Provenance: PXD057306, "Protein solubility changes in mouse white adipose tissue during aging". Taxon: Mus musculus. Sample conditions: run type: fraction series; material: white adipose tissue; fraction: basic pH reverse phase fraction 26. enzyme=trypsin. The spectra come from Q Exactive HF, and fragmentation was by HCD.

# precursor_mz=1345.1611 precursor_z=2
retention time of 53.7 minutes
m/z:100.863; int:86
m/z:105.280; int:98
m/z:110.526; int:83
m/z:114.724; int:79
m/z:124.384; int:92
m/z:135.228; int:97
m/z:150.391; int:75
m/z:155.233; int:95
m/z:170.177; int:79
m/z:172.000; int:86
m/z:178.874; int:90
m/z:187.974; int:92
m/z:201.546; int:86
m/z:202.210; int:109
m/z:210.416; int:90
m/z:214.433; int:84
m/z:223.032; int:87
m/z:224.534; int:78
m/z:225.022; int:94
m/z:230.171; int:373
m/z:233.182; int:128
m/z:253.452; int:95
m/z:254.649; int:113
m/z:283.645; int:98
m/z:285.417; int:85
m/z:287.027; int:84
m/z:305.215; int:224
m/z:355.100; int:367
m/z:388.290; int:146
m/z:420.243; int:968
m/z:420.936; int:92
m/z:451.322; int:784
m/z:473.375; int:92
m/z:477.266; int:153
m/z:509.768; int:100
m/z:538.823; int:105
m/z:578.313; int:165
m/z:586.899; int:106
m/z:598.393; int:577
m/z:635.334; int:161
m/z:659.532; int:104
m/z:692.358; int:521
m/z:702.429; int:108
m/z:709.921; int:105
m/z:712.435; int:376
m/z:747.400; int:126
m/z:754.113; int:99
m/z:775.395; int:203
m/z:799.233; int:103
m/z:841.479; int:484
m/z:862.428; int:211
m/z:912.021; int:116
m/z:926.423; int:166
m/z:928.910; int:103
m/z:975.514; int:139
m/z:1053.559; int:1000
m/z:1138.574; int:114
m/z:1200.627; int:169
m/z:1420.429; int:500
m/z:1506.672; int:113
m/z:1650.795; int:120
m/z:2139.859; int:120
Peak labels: y1 451.322, y2 598.393, y3 712.435, y4 841.479, y6 1053.559, y7 1200.627, y11 1650.795, b1 420.243, b2 477.266, b3 578.313, b4 635.334, b5 692.358, b7 926.423, b6-CH4SO 775.395, b7-CH4SO 862.428, b8-CH4SO 975.514, b9-CH4SO 1138.574, intact tag 305.215
Peptide: (tmtpro)-DGTGGM(ox)SIYGETFPDENFK(tmtpro)
Assignment confidence: 99%
Precursor mass error: +7.5 ppm | Explained intensity: 55% | Bond coverage: 13 of 18 | From protein: Peptidyl-prolyl cis-trans isomerase C (Ppic, P30412) | Species: Mus musculus